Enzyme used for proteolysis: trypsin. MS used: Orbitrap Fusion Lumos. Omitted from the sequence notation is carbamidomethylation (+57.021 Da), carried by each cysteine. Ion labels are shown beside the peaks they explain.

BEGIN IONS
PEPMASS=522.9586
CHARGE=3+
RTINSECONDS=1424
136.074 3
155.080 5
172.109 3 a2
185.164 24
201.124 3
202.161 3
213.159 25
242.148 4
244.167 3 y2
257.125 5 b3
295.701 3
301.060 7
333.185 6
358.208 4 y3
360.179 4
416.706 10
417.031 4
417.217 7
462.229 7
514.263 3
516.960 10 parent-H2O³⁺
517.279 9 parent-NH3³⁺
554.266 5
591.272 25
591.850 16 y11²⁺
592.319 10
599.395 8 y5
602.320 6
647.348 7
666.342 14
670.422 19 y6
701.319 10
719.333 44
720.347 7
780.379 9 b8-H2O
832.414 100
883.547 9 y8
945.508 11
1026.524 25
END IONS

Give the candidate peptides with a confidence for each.
QAGQADINVAIKNPK (0.99)

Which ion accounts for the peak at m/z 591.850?
m/z 591.850 is identified as y11²⁺, representing the last 11 residues (ADINVAIKNPK), charge 2+.